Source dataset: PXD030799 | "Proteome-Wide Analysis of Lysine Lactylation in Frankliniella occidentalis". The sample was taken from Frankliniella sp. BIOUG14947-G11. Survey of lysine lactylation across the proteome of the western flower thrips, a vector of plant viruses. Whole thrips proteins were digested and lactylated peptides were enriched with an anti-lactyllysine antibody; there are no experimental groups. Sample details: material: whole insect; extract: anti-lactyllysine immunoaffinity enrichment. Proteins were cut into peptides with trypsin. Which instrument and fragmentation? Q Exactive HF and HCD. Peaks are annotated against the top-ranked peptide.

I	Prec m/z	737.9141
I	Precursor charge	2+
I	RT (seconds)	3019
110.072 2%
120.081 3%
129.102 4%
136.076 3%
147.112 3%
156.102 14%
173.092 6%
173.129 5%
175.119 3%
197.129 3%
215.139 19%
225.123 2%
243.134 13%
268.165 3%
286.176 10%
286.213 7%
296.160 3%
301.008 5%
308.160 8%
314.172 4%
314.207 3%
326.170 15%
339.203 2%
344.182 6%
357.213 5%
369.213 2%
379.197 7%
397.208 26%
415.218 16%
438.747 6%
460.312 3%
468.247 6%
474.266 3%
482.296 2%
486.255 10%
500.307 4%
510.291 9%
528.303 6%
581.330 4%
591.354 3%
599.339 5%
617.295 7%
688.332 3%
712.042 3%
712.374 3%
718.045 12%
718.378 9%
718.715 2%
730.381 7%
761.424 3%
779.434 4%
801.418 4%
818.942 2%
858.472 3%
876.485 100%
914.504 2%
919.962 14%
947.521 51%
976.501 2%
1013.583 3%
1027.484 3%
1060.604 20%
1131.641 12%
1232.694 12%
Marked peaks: 147.112 (y1), 460.312 (y3), 591.354 (y4), 779.434 (y6), 876.485 (y7), 438.747 (y7^2+), 947.521 (y8), 474.266 (y8^2+), 1060.604 (y9), 1131.641 (y10), 1232.694 (y11), 243.134 (b2), 344.182 (b3), 415.218 (b4), 528.303 (b5), 599.339 (b6), 129.102 (y1-H2O), 761.424 (y6-H2O), 858.472 (y7-H2O), 225.123 (b2-H2O), 326.170 (b3-H2O), 397.208 (b4-H2O), 510.291 (b5-H2O), 581.330 (b6-H2O), 215.139 (a2), 500.307 (a5), 173.092 (internal TA), 268.165 (internal ITA-H2O), 286.176 (internal ITA), 286.213 (internal K(lac)I-CO), 314.207 (internal K(lac)I), 357.213 (internal TALA), 369.213 (internal LAPS), 617.295 (internal PSTMK(lac)), 730.381 (internal PSTMK(lac)I)
Interpretation: EITALAPSTMK(lac)IK 0.85; alternatively none of these 0.15
Molecular formula: C65H115N15O21S; Theoretical neutral mass: 1473.8113 Da; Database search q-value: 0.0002; Protein match: Actin-5C (LOC113208730, A0A6J1SK61); Protein positions: 317-329; Precursor neutral mass: 1473.814 Da; Order taken from the database: E1-I2, S8-T9, K11-I12